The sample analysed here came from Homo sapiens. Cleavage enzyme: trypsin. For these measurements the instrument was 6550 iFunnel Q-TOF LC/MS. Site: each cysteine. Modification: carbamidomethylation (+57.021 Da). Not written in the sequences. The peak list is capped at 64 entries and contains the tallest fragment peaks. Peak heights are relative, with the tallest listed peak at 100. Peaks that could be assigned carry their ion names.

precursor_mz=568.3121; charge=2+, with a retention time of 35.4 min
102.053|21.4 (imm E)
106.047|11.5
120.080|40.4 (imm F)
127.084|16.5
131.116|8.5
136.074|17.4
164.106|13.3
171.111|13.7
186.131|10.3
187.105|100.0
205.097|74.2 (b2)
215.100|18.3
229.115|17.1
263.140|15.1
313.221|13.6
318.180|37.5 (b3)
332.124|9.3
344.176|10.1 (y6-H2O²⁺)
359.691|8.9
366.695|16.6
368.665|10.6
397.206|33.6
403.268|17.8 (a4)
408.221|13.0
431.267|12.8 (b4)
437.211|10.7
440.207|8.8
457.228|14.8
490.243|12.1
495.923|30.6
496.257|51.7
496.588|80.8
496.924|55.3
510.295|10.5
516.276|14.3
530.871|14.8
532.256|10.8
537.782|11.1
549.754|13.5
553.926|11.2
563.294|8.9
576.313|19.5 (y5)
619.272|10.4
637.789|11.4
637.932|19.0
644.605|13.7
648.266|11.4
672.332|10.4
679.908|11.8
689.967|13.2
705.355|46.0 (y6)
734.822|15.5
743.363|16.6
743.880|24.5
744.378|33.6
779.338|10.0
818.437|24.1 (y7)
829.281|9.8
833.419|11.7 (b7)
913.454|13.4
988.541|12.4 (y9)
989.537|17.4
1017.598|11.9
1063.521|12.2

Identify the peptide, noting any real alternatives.
FGLLEICGVK
Chance of being right: 99%

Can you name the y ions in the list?
y5, y6, y7 and y9.

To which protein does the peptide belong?
Prostaglandin reductase 1 (PTGR1, Q14914), residues 131 to 140.

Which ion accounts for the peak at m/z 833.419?
At m/z 833.419: b7, corresponding to the first 7 residues (FGLLEIC), charge 1+.